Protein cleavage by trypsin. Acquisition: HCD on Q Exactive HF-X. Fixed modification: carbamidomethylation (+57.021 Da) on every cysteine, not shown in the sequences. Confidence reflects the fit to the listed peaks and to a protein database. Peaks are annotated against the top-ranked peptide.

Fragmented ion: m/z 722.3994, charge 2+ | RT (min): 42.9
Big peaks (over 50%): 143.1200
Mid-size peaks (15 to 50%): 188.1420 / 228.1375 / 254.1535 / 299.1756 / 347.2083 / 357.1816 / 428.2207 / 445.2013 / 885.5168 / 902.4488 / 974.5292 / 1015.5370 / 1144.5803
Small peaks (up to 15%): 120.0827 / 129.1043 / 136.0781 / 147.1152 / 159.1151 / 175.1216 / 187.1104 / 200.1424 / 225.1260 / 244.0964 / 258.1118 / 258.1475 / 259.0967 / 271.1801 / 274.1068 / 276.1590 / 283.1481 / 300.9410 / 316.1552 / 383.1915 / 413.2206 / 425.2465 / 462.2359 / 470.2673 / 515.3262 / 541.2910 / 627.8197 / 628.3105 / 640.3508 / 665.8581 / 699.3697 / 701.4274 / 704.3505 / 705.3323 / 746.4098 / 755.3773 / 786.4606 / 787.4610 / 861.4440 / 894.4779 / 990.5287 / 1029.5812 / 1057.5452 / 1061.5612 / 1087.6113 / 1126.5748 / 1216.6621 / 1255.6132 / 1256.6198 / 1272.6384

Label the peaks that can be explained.
129.1043 = y1-18 | 147.1152 = y1 | 200.1424 = a2 | 228.1375 = b2 | 258.1475 = y2-18 | 276.1590 = y2 | 357.1816 = b3 | 470.2673 = b4 | 665.8581 = y11^2+ | 746.4098 = y6 | 861.4440 = y7 | 974.5292 = y8 | 1087.6113 = y9 | 1216.6621 = y10

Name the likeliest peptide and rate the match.
* LNEIIDDLNKEK (0.99)
Apparently also in the isolation window: SVEEIPSPVTGTVK, 2+, precursor 721.90. Ions: 187.1104 = b2 | 316.1552 = b3 | 445.2013 = b4 | 701.4274 = y7 | 885.5168 = y9